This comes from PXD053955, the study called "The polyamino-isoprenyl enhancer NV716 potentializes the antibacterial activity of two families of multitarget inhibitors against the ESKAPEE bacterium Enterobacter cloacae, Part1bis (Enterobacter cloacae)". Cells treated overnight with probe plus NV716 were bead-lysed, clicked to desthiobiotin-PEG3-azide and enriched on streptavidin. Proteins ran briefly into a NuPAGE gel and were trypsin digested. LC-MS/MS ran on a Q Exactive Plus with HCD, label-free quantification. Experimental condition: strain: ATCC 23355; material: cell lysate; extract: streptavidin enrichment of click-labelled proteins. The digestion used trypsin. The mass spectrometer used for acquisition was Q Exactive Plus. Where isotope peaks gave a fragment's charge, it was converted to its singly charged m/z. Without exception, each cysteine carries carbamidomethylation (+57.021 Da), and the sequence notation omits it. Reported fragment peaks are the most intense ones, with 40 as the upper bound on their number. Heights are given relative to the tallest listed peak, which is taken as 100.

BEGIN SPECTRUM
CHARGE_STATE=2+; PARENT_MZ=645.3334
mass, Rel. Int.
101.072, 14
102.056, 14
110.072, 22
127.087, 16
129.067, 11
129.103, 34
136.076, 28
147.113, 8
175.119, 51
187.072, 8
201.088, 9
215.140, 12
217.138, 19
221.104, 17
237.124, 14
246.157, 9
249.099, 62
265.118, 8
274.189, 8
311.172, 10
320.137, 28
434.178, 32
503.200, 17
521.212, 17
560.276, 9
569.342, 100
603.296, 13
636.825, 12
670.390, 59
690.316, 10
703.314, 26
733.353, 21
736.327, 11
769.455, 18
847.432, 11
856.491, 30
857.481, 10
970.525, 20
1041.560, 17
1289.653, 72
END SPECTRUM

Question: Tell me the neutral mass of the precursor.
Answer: 1288.652 Da, the result of (m/z minus 1.00728) times 2.

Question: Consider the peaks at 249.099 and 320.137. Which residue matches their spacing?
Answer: The residue mass of alanine (A) is 71.037, which matches the gap of 71.038.

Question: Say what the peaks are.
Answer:
175.119  y1+ +R
569.342  y5+
670.390  y6+ +T
769.455  y7+ +V
856.491  y8+ +S
970.525  y9+ +N
249.099  b2+ +(-17.03)-QH
320.137  b3+ +A
434.178  b4+ +N
521.212  b5+ +S
503.200  b5-H2O+
703.314  b7-H2O+
221.104  a2+
636.825  precursor-NH3++
101.072  immonium Q
110.072  immonium H

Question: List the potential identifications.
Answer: (-17.03)-QHANSVTPPLSR, 99%

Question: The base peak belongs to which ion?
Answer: Ion: y5+. m/z: 569.342. Corresponds to the last 5 residues (PPLSR), charge 1+.

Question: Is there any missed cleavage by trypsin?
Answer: There are none.